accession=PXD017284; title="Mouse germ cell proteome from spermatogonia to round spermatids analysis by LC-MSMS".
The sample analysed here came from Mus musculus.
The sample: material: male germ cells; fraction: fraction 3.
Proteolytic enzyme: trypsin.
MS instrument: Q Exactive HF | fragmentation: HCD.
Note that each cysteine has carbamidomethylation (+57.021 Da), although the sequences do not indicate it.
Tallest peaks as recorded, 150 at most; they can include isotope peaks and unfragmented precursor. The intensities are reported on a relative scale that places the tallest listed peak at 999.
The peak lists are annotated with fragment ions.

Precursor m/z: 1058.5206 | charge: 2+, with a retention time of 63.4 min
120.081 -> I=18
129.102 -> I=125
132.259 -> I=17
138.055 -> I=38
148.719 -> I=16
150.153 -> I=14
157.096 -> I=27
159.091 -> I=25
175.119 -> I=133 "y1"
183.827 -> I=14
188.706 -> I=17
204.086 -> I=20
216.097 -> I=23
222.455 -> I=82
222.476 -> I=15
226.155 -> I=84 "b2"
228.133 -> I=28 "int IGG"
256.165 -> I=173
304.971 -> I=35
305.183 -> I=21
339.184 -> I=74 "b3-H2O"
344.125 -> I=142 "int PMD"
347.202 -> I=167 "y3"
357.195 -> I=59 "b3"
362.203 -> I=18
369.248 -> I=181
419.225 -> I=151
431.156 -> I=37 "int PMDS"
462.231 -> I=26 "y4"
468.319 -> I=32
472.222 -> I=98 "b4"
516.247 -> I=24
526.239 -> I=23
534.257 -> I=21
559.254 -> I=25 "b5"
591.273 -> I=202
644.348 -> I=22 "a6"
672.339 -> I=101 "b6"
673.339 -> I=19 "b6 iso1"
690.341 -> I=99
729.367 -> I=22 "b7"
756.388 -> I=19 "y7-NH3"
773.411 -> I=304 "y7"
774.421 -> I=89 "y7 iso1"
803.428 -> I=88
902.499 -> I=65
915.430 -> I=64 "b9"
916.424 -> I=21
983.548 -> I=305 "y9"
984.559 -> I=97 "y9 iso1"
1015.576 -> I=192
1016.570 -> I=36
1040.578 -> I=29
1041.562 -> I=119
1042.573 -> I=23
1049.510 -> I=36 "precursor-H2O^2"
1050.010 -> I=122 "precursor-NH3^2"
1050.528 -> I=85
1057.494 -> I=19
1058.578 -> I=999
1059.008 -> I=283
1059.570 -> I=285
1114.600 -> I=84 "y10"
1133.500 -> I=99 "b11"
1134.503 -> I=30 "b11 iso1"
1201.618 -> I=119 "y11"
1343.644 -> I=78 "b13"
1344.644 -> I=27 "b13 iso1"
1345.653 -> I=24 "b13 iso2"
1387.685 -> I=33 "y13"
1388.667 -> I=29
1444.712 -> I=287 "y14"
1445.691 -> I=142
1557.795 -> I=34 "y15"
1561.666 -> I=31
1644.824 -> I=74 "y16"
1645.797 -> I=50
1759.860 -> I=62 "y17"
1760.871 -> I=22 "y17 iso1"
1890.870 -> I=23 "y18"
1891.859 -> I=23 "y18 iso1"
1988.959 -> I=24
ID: KPMDSIGGESMPIPTIDTAR 99%
Modified residues: none; Molecular formula: C89H150N24O31S2; Monoisotopic mass: 2115.0340 Da; Matched intensity: 44%; Cleavages seen: 13 of 19; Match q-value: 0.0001; Protein: Poly(A) polymerase gamma (Papolg, Q6PCL9); Residues: 686-705; Organism: Mus musculus; Precursor neutral mass: 2115.027 Da